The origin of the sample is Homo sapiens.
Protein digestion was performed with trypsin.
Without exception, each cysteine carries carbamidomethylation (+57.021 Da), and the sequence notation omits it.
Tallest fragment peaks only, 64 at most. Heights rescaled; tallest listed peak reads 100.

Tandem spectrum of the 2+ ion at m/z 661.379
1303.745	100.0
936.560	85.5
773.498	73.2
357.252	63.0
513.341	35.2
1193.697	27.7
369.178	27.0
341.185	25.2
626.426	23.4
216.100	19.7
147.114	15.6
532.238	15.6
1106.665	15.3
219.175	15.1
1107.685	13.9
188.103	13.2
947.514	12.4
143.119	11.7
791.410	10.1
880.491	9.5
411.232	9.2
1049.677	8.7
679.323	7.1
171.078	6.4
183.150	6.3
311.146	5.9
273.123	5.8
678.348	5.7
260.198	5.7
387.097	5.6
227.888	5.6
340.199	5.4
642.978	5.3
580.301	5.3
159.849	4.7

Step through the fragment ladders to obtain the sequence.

Since the precursor at m/z 661.379 has charge 2+, its neutral mass is 1320.743 Da.

Beginning at water plus a proton (19.018), read the y ions from the C-terminus:
y1 147.114: +128.096 = K
y2 260.198: +113.084 = L/I
y3 357.252: +97.054 = P
y? 513.341: +156.089 = possibly R, or G + V (order not shown)
y? 626.426: +113.085 = L/I
y? 773.498: +147.072 = F
y? 936.560: +163.062 = Y
y? 1106.665: +170.105 = possibly A + V, or G + L/I (order not shown)
y? 1193.697: +87.032 = S
Last y ion to MH+: 128.05 = Q

b-ion series, N-terminus onward, starting at 1.007 (a proton):
b2 216.100: +215.093 = possibly N + T, or Q + S (order not shown)
b3 273.123: +57.023 = G

Joining the ladders at b 273.123 and y 936.560: 113.08 = L/I

Combined: QSGLYFL[156.089]PLK. These steps give only the mass of each gap. Mass does not tell L from I, so L stands for either.

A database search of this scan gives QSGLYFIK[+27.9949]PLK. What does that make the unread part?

The gap of 156.089 is K[+27.9949], calculated 156.090.
Its calculated mass is 1320.744 Da, and the precursor gives 1320.743.

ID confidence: 90%
Annotated peaks: 936.560 y7+ | 773.498 y6+ | 357.252 y3+ | 513.341 y4+ | 1193.697 y10+ | 369.178 b4-NH3+ | 626.426 y5+ | 216.100 b2+ | 147.114 y1+ | 532.238 b5-NH3+ | 1106.665 y9+ | 188.103 a2+ | 947.514 b8-H2O+ | 791.410 b7-H2O+ | 273.123 b3+ | 260.198 y2+